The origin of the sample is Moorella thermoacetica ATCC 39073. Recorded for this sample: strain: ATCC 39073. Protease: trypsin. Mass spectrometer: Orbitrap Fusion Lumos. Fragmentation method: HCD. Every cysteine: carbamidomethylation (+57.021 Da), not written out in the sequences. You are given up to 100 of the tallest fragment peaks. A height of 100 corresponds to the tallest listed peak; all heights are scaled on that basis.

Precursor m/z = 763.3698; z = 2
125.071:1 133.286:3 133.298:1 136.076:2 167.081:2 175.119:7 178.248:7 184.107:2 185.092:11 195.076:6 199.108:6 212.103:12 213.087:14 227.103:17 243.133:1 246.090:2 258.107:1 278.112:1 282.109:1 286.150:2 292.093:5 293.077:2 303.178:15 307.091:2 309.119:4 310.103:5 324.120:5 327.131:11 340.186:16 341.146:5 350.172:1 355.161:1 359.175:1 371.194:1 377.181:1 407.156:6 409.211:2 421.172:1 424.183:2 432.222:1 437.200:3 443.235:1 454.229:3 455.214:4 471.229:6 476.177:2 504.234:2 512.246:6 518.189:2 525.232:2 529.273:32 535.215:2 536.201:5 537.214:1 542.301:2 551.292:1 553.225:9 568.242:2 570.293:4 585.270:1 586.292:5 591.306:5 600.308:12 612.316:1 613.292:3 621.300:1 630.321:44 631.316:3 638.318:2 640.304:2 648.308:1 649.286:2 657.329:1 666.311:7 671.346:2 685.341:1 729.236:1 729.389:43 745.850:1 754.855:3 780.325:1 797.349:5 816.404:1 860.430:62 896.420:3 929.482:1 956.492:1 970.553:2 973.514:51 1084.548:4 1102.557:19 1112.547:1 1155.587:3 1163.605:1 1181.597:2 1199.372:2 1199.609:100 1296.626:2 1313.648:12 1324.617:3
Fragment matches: y(1) = 175.119; int. PN-CO = 184.107; a(2) = 185.092; b(2)-H2O = 195.076; int. TP = 199.108; int. PN = 212.103; b(2) = 213.087; int. PE = 227.103; int. EL = 243.133; int. EQ = 258.107; y(2)-NH3 = 286.150; y(2) = 303.178; b(3)-H2O = 309.119; b(3)-NH3 = 310.103; b(3) = 327.131; int. PEL = 340.186; int. NPE = 341.146; int. PEQ = 355.161; b(4)-NH3 = 407.156; b(4) = 424.183; y(3) = 432.222; int. NPEL = 454.229; int. PELM = 471.229; y(4)-NH3 = 512.246; a(5) = 525.232; y(4) = 529.273; b(5)-H2O = 535.215; b(5)-NH3 = 536.201; b(5) = 553.225; int. PELMV = 570.293; y(10)-H2O(2+) = 591.306; y(10)(2+) = 600.308; y(5)-H2O = 612.316; y(5)-NH3 = 613.292; y(5) = 630.321; a(6) = 638.318; b(6)-NH3 = 649.286; y(11)(2+) = 657.329; b(6) = 666.311; int. PELMVT = 671.346; y(6) = 729.389; parent-NH3(2+) = 754.855; b(7)-NH3 = 780.325; b(7) = 797.349; y(7) = 860.430; b(8) = 896.420; y(8)-NH3 = 956.492; y(8) = 973.514; y(9)-H2O = 1084.548; y(9) = 1102.557; y(10)-H2O = 1181.597; y(10) = 1199.609; y(11)-NH3 = 1296.626; y(11) = 1313.648
Best match: DPNPELMVTPEQR
Confidence in the match: confident
Modified residues: none
Calculated monoisotopic mass: 1524.7242 Da
Precursor error: +0.5 ppm
Intensity explained: 86%
Backbone bonds with an ion: 11 of 12
Residues the ladder does not order: D1-P2